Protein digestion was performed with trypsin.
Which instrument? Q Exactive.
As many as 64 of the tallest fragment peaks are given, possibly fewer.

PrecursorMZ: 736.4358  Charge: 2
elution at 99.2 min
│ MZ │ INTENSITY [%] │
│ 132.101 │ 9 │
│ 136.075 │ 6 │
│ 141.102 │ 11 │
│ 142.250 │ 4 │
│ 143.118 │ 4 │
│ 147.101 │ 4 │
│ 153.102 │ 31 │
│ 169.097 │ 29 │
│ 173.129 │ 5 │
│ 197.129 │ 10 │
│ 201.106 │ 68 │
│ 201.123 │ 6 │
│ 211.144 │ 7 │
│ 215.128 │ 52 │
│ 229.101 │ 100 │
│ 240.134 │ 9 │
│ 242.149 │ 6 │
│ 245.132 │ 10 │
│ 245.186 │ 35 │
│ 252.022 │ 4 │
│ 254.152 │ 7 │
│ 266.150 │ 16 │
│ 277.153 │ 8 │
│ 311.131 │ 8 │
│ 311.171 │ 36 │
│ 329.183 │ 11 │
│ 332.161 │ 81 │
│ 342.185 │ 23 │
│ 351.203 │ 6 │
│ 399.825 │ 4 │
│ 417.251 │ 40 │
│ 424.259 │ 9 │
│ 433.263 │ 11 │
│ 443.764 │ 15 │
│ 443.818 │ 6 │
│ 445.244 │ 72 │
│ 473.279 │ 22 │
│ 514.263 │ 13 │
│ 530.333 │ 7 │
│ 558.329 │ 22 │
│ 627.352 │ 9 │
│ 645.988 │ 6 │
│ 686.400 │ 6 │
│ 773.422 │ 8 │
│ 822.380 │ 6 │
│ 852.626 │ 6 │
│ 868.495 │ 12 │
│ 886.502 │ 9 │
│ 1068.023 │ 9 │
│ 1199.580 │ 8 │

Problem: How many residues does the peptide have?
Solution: Peptide length = 14 residues.

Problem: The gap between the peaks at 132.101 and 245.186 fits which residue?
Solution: A difference of 113.085 is observed; it matches leucine or isoleucine (L/I), residue mass 113.084.

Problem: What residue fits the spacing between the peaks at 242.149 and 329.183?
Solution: The observed gap, 87.034, agrees with the residue mass of serine (S), 87.032.

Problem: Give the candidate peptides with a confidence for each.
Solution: AGLSLPAYLIPMLI (confidence 99%)

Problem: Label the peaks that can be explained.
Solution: y1 = 132.101 | immonium Y = 136.075 | b3 = 242.149 | y2 = 245.186 | b4-H2O = 311.171 | b4 = 329.183 | b5-H2O = 424.259 | y4 = 473.279 | b8 = 773.422 | b9-H2O = 868.495 | b9 = 886.502

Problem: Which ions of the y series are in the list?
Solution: y1, y2 and y4.

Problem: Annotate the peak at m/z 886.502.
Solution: The ion b9 gives the peak at m/z 886.502; it corresponds to the first 9 residues (AGLSLPAYL), charge 1+.